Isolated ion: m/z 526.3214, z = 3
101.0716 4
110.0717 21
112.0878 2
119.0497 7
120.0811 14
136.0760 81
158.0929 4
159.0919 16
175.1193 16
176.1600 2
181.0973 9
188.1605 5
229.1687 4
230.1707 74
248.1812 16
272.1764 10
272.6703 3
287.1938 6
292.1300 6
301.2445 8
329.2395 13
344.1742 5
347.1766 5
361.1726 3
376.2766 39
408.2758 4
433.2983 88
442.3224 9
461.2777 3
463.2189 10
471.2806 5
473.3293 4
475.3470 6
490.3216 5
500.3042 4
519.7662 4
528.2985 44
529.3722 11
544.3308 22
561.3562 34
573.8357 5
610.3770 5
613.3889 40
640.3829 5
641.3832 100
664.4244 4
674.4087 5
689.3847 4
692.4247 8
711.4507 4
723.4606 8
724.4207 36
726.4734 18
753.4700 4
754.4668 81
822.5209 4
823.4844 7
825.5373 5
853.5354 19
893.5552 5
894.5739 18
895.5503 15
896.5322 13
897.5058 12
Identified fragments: 101.0716: Imm-Q, 136.0760: Imm-Y, 230.1707: cleaved tag, 272.6703: y3-NH3²⁺, 287.1938: b1, 292.1300: int YQ, 376.2766: y1, 433.2983: y2, 471.2806: b3, 500.3042: a4, 528.2985: b4, 544.3308: y3-NH3, 561.3562: y3, 613.3889: a5, 641.3832: b5, 724.4207: y4, 726.4734: a6, 754.4668: b6, 823.4844: y5, 825.5373: a7, 853.5354: b7
Top hit: [+229.1629]-GPSGLLVYQGK[+229.1629]
Confidence in the match: 0.99
Could also be: n/a
Chemical formula: C67[13C]8H123N15[15N]2O19; Monoisotopic mass: 1575.9390 Da; Explained intensity: 68%; Backbone bonds with an ion: 9 of 10; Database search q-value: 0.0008; Residues the ladder does not order: P2-S3

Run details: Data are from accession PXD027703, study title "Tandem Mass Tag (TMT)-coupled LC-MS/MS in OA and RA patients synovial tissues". The sample originates from Homo sapiens. Recorded for this sample: run type: fraction series; material: synovial tissue; mixed groups: rheumatoid arthritis pools and osteoarthritis pools; extract: high pH reversed-phase peptide fraction. Protein cleavage by trypsin. How were the spectra acquired? On Q Exactive, using HCD.